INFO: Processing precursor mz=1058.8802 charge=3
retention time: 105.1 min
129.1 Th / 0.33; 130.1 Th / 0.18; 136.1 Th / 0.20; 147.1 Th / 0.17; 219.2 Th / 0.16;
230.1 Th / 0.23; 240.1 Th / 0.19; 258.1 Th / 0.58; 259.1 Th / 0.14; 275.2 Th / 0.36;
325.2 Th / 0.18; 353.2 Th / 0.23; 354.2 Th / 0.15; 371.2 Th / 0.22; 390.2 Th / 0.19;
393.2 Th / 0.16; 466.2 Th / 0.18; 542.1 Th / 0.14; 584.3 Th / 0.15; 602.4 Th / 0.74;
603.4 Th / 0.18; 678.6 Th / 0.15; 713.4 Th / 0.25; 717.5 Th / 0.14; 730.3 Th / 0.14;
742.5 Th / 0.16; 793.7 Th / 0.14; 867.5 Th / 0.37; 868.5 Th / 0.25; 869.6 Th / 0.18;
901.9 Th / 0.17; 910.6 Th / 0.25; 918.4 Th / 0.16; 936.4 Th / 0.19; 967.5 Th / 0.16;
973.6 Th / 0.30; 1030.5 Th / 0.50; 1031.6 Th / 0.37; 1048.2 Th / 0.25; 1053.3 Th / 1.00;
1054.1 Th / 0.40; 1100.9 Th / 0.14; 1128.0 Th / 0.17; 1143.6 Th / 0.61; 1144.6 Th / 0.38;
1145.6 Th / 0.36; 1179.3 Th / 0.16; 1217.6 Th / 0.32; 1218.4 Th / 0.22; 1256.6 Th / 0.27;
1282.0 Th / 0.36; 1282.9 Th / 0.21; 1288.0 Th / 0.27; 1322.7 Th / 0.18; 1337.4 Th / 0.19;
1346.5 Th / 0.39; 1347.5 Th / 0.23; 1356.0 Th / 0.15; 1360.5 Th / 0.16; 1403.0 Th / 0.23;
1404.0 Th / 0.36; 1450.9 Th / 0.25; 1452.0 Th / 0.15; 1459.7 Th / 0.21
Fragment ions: 129.1 y1-H2O; 136.1 immonium Y; 147.1 y1; 230.1 a2; 240.1 b2-H2O; 258.1 b2; 275.2 y2; 353.2 b3-H2O; 371.2 b3; 390.2 y3; 584.3 y5-H2O; 602.4 y5; 603.4 y5 M+1; 678.6 y11(2+); 713.4 y6-NH3; 717.5 b12(2+); 730.3 y6; 742.5 b6; 793.7 b14-H2O(2+); 867.5 y7; 868.5 y7 M+1; 910.6 b16(2+); 936.4 y16(2+); 1030.5 y8; 1031.6 y8 M+1; 1053.3 parent-H2O(3+); 1143.6 y9; 1144.6 y9 M+1; 1217.6 y21(2+); 1256.6 y10; 1282.0 y22(2+); 1337.4 y23-H2O(2+); 1346.5 y23(2+); 1403.0 y24(2+); 1459.7 y25(2+)
Candidates:
1) EQILEEFSKVTEGLTDVILYHQPDDKK [99%]
Chemical formula: C142H224N34O48
Mass error: +1.7 ppm
Backbone bonds with an ion: 17 of 26
Protein's organism: Homo sapiens
Measured neutral mass: 3173.619 Da
Residues the ladder does not order: E1-Q2, F7-T11, G13-D16, P23-D24

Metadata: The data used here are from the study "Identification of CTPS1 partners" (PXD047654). Organism: Homo sapiens. The study asks which proteins associate with the CTP synthetase CTPS1. GFP-tagged CTPS1 or GFP alone was stably expressed in CTPS1-knockout HEK293T cells and pulled down with anti-GFP beads for interactor identification by LC-MS/MS, with four independent samples per bait. Recorded for this sample: strain: HEK293T; material: cells; extract: GFP-Trap immunoprecipitate, on-bead tryptic digest. The digestion used trypsin. The instrument in this experiment was Orbitrap Fusion; ions were fragmented by HCD. Fragment masses are of low resolution, good to about 0.5 m/z.